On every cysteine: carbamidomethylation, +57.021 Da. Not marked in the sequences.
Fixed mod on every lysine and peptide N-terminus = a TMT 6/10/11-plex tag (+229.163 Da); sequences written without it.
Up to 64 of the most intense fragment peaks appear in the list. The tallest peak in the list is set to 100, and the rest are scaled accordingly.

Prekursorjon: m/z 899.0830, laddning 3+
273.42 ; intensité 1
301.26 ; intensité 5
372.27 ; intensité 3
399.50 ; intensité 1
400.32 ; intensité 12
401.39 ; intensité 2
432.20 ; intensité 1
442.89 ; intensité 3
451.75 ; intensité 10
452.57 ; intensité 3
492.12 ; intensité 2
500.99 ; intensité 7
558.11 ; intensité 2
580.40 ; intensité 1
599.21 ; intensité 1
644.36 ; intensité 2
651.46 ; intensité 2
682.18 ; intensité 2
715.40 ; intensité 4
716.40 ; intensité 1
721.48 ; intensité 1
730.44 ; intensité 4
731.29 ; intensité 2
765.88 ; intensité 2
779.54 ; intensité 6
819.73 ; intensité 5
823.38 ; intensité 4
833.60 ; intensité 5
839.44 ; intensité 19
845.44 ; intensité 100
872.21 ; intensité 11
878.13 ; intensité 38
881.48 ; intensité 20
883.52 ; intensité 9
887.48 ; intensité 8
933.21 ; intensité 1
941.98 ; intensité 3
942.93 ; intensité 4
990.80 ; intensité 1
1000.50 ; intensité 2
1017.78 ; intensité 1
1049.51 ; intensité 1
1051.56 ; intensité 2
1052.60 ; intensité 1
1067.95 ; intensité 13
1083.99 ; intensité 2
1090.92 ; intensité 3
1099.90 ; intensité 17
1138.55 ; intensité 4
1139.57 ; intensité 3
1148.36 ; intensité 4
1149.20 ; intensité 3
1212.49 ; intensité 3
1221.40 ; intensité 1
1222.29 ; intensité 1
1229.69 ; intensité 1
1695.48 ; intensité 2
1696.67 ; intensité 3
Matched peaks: 432.20 (y3 +QER); 599.21 (y4 +S[+79.9663]); 500.99 (y8^2+); 779.54 (y14^2+); 1099.90 (y21^2+); 301.26 (b1 +A); 400.32 (b2 +V); 644.36 (b4 +PM[+15.9949]); 715.40 (b5 +A); 883.52 (b7 +PA); 1051.56 (b9 +PA); 1138.55 (b10 +S); 451.75 (y8-H3PO4^2+); 730.44 (y14-H3PO4^2+); 941.98 (y19-H3PO4^2+); 1090.92 (y21-H2O^2+); 839.44 (b16-H2O^2+); 1083.99 (b21-H3PO4^2+); 372.27 (a2); 401.39 (b2 isotope); 716.40 (b5 isotope); 1052.60 (b9 isotope)
Peptide call: AVPM[+15.9949]APAPASPGSSNDSSARS[+79.9663]QER [uncertain, 60%]; alternatively AVPM[+15.9949]APAPASPGSSNDS[+79.9663]SARSQER [outside chance, 25%]; alternatively AVPM[+15.9949]APAPASPGSSNDSS[+79.9663]ARSQER [outside chance, 10%]
Protein: Microtubule-associated protein 1S (MAP1S, Q66K74) | Taxon: Homo sapiens

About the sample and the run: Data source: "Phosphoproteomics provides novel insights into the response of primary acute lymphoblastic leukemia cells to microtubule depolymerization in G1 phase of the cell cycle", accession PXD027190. The material is from Homo sapiens. Sample conditions: strain: ALL-5 primary acute lymphoblastic leukemia cells; material: cells (G1 phase, elutriated); health: acute lymphoblastic leukemia; medium: Iscove's Modified Dulbecco's Medium with supplements; extract: phosphopeptide enriched (TiO2 and Fe-NTA). The peptides result from digestion with trypsin. Data acquired on Orbitrap Fusion Lumos. Fragment tolerance: 0.5 m/z.